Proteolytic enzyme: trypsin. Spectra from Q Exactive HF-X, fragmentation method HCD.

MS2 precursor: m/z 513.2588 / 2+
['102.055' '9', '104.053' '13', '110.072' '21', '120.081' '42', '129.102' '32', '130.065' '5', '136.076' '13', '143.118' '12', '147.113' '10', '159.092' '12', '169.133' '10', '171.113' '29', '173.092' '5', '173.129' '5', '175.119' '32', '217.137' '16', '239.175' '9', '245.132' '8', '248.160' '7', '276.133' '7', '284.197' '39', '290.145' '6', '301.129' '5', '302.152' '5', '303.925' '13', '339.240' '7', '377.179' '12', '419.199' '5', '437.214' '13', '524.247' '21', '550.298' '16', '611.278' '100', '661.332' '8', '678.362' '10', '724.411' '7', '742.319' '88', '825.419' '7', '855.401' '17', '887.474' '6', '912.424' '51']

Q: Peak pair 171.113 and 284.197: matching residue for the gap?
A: Taking the difference yields 113.084, in agreement with leucine or isoleucine (L/I), residue mass 113.084.

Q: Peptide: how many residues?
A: A total of 9 residues.

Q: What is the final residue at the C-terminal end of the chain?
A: That is arginine (R).

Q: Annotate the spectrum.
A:
175.12 y1
290.15 y2
377.18 y3
524.25 y4
611.28 y5
742.32 y6
855.40 y7
912.42 y8
171.11 b2
284.20 b3
419.20 y7-H2O 2+
143.12 a2
217.14 LM-CO internal
245.13 LM internal
302.15 GLM internal
104.05 imm(M)
120.08 imm(F)

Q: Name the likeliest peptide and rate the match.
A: LGLMSFSDR (prob. 0.99)

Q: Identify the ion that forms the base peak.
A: The identity of the m/z 611.278 peak is y5: the last 5 residues (SFSDR), charge 1+.

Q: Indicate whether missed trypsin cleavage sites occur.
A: No, none.

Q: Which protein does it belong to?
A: Collagen alpha-5(VI) chain (Col6a5, A6H584), residues 306 to 314.

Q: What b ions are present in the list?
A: b2 and b3.